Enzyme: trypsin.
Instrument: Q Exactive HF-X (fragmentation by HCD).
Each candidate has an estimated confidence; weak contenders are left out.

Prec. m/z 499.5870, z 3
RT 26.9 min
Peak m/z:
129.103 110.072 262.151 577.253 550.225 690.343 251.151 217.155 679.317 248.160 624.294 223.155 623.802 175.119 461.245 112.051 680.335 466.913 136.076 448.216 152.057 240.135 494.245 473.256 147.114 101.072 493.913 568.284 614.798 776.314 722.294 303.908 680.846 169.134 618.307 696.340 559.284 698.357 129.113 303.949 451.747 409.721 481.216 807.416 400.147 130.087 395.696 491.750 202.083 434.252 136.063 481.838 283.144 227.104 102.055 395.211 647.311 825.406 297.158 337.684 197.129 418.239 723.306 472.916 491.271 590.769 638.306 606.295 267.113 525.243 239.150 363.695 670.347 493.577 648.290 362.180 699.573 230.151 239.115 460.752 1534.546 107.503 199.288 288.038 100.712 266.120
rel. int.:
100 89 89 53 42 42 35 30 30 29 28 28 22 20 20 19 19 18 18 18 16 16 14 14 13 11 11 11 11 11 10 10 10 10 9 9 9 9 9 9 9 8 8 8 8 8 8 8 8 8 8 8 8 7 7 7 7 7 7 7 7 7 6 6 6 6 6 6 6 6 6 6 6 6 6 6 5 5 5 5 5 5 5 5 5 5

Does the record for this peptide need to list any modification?
No modification to report.

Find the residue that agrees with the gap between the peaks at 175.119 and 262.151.
For a gap of 87.032, the match is serine (S), with residue mass 87.032.

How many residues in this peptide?
Peptide length = 14 residues.

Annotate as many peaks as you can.
y1 +R: 175.119
y2 +S: 262.151
y4 +AD: 448.216
y5 +E: 577.253
y6 +I: 690.343
y7 2+ +K: 409.721
y11 2+: 559.284
y12 2+ +E: 623.802
b2 +HL: 251.151
b7: 679.317
b8 +K: 807.416
b9 2+ +I: 460.752
b12 2+ +EAD: 618.307
y12-H2O 2+: 614.798
b3-H2O: 362.180
b8-NH3 2+: 395.696
b9-H2O 2+: 451.747
a2: 223.155
p-NH3 3+: 493.913
imm. Q: 101.072
imm. E: 102.055
imm. H: 110.072
imm. R: 129.113
p-NH3 3+ M+1: 494.245

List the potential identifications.
HLEGGGQKIEADSR
Assignment confidence: 99%
Other candidates: -

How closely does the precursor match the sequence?
Calculated m/z: 499.5866; error: +0.8 ppm.

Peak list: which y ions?
y1, y2, y4, y5, y6, y7, y11 and y12.

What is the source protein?
Golgi-specific brefeldin A-resistance guanine nucleotide exchange factor 1 (Gbf1, Q6DFZ1), residues 1524 to 1537.

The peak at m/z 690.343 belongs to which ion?
The signal at m/z 690.343 is annotated y6: the last 6 residues (IEADSR), charge 1+.